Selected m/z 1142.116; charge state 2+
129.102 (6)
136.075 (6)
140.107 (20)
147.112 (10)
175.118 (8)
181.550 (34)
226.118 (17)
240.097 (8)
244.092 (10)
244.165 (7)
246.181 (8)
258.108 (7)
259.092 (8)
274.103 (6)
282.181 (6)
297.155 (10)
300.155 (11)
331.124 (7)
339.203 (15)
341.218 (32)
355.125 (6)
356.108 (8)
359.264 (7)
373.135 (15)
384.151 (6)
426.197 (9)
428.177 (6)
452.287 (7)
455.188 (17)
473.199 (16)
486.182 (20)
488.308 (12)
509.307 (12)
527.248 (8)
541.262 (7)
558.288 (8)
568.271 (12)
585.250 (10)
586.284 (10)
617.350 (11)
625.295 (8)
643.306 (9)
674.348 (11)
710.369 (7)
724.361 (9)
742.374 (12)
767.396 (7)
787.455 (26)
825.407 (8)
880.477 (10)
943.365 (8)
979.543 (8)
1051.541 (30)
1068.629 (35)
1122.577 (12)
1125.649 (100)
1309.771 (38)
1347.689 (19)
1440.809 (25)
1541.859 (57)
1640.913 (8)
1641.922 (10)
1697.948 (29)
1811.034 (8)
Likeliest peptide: AAGSGELGVTMK(+56.03)GPK(+56.03)GLEELVK [strong, 90%]
Formula: C100H171N25O33S; Bonds covered: 14 of 21; Species: Homo sapiens; Residues whose order the peaks leave open: A1-E6, P14-K15, G16-L17
Fragment assignments: y1 147.112, y2 246.181, y3 359.264, y4 488.308, y5 617.350, y7 787.455, y9 1068.629, y10 1125.649, y11 1309.771, y12 1440.809, y13 1541.859, y14 1640.913, y15 1697.948, y16 1811.034, b6 473.199, b7 586.284, b8 643.306, b9 742.374, y1-H2O 129.102, b6-H2O 455.188, b7-H2O 568.271, b8-H2O 625.295, b9-H2O 724.361, b10-H2O 825.407, a7 558.288, int EE 259.092, int SGE 274.103, int PK(+56.03) 282.181, int GEL 300.155, int GSGE 331.124, int K(+56.03)GP 339.203, int PK(+56.03)GL 452.287, int PK(+56.03)GLEE 710.369, y14 13C 1641.922

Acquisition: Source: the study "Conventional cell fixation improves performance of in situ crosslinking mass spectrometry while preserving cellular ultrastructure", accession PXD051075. Species in the dataset: Escherichia coli and Homo sapiens. Experimental condition: strain: A549; material: cells; treatment: 4% formaldehyde fixation; dose: 1 mM labeling reagent; time: 30 min labeling; medium: Ham's F-12K with 10% FBS. Cleavage enzyme: trypsin. Run on Orbitrap Eclipse, fragmented with HCD.